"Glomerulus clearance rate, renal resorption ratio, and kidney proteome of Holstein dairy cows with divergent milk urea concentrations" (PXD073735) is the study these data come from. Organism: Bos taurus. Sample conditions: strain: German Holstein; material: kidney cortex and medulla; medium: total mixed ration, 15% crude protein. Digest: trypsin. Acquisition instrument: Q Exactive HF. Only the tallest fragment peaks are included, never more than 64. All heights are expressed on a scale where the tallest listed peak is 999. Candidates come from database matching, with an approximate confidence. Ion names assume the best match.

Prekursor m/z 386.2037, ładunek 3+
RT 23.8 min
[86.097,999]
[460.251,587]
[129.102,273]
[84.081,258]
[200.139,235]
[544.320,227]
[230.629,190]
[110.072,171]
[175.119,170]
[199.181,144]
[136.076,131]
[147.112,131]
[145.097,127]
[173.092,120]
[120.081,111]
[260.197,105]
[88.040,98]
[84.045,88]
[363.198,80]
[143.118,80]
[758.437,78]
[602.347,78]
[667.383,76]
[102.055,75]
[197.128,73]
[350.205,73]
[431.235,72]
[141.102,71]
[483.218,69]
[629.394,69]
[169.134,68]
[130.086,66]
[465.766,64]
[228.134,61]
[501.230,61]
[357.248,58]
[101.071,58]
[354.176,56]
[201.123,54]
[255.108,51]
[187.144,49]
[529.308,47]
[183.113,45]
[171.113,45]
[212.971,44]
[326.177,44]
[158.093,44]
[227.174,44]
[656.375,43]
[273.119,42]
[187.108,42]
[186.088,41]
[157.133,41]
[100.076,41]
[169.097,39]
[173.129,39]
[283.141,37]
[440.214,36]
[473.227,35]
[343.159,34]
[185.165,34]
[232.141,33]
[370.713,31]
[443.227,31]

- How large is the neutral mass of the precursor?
  Computed: 1155.589 Da. Method: (m/z − 1.00728) × 3.

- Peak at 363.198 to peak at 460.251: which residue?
  The gap amounts to 97.053; the matching residue is proline (P) at residue mass 97.053.

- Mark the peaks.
  * 84.045 = imm(E-H2O)
* 102.055 = imm(E)
* 158.093 = a2
* 175.119 = y1
* 186.088 = b2
* 230.629 = y4^2
* 255.108 = b3-H2O
* 273.119 = b3
* 354.176 = b4-H2O
* 363.198 = y3
* 443.227 = y4-NH3
* 460.251 = y4
* 483.218 = b5-H2O
* 501.230 = b5
* 656.375 = y6

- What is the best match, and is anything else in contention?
  1. ANSVEPVPSTR - 99%

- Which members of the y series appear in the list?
  y1, y3, y4 and y6.

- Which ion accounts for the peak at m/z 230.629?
  Assignment for m/z 230.629: y4^2, i.e. the last 4 residues (PSTR), charge 2+.